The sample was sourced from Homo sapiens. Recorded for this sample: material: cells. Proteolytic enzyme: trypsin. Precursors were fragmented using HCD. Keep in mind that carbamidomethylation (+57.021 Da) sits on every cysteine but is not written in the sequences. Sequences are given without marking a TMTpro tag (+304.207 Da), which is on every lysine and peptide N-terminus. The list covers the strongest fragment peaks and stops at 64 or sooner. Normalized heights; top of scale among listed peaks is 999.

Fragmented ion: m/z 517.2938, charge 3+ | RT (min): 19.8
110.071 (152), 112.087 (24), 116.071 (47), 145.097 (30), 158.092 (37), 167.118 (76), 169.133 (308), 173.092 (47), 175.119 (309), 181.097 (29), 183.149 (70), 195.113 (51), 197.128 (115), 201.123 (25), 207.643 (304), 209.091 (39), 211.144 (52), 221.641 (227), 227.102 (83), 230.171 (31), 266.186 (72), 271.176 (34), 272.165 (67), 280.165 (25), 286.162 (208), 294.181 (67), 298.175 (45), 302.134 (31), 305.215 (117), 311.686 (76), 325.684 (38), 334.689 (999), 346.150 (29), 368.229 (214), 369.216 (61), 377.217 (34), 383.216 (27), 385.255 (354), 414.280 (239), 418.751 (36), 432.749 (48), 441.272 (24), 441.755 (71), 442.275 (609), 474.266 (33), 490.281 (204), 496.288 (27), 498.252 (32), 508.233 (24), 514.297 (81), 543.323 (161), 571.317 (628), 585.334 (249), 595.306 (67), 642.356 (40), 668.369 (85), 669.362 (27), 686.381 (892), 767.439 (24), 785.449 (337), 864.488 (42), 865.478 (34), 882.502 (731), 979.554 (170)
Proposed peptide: HEPPVTAEPIR
Confidence: 0.99
Lower-ranked matches: none close
Calculated mass: 1548.8585 Da
Explained intensity: 91%
Bond coverage: 9 of 10
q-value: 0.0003
Species: Homo sapiens
Measured neutral mass: 1548.860 Da
Order not shown by the fragments: P9-I10
Labelled peaks: y1 at 175.12, y3 at 385.26, y4 at 514.30, y5 at 585.33, y6 at 686.38, y7 at 785.45, y8 at 882.50, y8^2 at 441.76, y9 at 979.55, y9^2 at 490.28, b1 at 442.28, b1^2 at 221.64, b2 at 571.32, b2^2 at 286.16, b3 at 668.37, b3^2 at 334.69, b4^2 at 383.22, b5 at 864.49, b5^2 at 432.75, y1-NH3 at 158.09, y2-NH3 at 271.18, y3-NH3 at 368.23, y4-H2O at 496.29, y6-NH3 at 669.36, y7-H2O at 767.44, y8-NH3 at 865.48, b3-H2O^2 at 325.68, b6-H2O^2 at 474.27, a1 at 414.28, a2 at 543.32, internal TA-CO at 145.10, internal PP-CO at 167.12, internal PV-CO at 169.13, internal TA at 173.09, internal PI-CO at 183.15, internal PP at 195.11, internal PV at 197.13, internal VT at 201.12, internal EP-H2O at 209.09, internal PI at 211.14, internal EP at 227.10, internal PVT-H2O at 280.17, internal PPV at 294.18, internal PVT at 298.18, internal TAE at 302.13, internal PVTAE at 498.25, internal PPVTAE at 595.31, H immonium at 110.07, R-NH3 immonium at 112.09, intact tag at 305.22